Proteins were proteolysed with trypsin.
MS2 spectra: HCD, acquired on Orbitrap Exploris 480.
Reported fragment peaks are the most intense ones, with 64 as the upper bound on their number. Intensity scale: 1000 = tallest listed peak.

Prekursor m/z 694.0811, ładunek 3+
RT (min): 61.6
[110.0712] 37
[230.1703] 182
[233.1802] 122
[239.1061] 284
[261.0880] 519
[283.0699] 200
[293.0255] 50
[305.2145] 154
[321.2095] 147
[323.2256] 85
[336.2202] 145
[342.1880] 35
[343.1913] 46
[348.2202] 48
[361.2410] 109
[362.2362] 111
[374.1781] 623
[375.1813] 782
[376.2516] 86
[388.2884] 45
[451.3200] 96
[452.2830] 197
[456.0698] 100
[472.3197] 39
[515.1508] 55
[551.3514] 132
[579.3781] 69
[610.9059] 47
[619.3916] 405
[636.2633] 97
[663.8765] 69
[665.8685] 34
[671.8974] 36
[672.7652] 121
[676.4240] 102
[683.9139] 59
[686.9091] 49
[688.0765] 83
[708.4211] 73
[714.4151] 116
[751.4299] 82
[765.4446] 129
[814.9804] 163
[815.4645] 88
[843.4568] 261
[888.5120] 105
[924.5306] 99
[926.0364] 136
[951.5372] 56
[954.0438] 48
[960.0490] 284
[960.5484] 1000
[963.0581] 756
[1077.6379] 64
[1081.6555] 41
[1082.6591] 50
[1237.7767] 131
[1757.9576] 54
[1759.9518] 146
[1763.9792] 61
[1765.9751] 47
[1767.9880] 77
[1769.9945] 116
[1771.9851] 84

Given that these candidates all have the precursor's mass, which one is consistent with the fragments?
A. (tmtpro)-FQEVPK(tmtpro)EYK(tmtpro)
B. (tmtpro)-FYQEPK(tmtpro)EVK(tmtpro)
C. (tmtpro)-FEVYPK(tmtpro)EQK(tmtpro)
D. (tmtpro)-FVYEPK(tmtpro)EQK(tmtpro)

Option D.

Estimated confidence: 99%
Marked peaks: whole tag at 305.21, y1 at 451.32, b1 at 452.28, b2 at 551.35, y2 at 579.38, y5^2+ at 619.39, y6^2+ at 683.91, b6^2+ at 686.91, p-H2O^3+ at 688.08, y3 at 708.42, b3 at 714.42, b7^2+ at 751.43, y7^2+ at 765.44, y8^2+ at 814.98, b8^2+ at 815.46, b4 at 843.46, y5 at 1237.78